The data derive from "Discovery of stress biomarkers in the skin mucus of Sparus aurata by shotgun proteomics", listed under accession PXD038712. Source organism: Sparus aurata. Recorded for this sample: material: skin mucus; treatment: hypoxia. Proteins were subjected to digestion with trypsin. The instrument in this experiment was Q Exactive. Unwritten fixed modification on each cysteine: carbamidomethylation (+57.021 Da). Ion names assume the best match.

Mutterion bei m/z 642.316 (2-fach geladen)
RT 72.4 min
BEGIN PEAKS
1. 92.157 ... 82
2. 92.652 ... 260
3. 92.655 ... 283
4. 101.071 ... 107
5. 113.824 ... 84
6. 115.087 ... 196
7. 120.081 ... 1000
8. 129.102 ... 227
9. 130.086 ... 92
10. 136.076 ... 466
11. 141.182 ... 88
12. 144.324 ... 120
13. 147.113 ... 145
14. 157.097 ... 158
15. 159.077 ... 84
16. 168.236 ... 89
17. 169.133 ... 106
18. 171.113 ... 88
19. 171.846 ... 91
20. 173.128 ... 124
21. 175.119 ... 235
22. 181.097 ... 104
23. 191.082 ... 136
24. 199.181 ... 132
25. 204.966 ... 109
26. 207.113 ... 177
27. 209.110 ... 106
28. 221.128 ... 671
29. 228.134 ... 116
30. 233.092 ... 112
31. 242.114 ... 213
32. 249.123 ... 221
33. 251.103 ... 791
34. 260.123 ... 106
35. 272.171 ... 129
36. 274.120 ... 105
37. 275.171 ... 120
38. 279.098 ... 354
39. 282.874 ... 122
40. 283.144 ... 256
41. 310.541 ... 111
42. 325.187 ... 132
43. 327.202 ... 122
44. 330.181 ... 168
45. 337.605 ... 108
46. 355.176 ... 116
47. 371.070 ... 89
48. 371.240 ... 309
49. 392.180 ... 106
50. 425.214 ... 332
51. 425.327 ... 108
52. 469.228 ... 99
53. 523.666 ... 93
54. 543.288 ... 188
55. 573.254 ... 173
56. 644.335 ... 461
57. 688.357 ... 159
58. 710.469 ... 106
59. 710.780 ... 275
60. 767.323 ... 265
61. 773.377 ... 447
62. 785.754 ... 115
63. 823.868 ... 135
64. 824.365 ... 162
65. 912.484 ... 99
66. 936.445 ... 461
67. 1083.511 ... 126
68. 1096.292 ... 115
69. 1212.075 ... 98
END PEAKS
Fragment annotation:
y1 175.12
y2 272.17
y3 371.24
y5 543.29
y6 644.34
y7 773.38
y8 936.45
y9 1083.51
b3-H2O 330.18
a2 173.13
imm F 120.08
imm Y 136.08
Proposed peptide: LSFYETGDVPR
P(correct): 99%
Formula: C58H86N14O19 | Theoretical neutral mass: 1282.6194 Da | Bonds covered: 8 of 10 | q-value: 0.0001 | Taxon: Sparus aurata | Precursor neutral mass: 1282.617 Da